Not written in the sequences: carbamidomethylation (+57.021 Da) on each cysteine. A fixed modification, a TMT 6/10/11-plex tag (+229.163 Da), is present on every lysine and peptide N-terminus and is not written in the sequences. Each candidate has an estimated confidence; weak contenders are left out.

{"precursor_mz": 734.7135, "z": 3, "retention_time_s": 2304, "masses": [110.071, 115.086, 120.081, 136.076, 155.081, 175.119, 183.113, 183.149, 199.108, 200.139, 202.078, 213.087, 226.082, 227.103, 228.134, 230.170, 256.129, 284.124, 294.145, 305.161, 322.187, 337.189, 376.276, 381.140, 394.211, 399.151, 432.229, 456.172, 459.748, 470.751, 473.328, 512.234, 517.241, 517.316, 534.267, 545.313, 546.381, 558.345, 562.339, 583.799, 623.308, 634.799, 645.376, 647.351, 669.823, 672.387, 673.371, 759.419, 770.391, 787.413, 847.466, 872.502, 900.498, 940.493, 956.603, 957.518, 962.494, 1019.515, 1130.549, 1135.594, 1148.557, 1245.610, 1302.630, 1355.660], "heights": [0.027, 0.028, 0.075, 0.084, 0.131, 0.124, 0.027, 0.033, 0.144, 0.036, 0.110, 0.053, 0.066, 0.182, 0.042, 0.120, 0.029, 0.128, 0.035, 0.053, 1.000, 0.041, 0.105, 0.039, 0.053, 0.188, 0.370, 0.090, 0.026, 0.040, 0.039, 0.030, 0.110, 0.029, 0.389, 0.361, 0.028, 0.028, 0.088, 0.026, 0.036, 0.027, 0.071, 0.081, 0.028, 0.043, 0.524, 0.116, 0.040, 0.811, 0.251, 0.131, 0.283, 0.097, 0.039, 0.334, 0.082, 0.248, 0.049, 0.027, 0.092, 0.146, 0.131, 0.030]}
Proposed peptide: SDIQNLGPEGDLSIPDFR - about even; SDLQNLGPEGDLSIPDFR - about even
I/L variants: identical fragment masses.
Marked peaks, assuming the first: imm(F) 120.081, int GP 155.081, y1 175.119, int PE-CO 199.108, int NL-CO 200.139, int PD 213.087, int PE 227.103, int NL 228.134, cleaved tag 230.170, int GPE 284.124, y2-NH3 305.161, y2 322.187, int PEGD 399.151, b2 432.229, int PEGDL 512.234, y4-NH3 517.241, a3 517.316, y4 534.267, b3 545.313, y11 2+ 623.308, a4 645.376, y5 647.351, b4 673.371, a5 759.419, b5-NH3 770.391, b5 787.413, y7 847.466, a6 872.502, b6 900.498, b7-NH3 940.493, b7 957.518, y8 962.494, y9 1019.515, y10-H2O 1130.549, y10 1148.557, y11 1245.610, y12 1302.630, b11 1355.660

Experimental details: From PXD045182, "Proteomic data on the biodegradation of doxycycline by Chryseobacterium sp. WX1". The sample comes from Chryseobacterium sp. P567. Sample conditions: strain: WX1; material: cells; time: 24 h; medium: doxycycline degradation medium. Protein digestion was performed with trypsin. Recorded with HCD fragmentation (instrument: Orbitrap Exploris 480).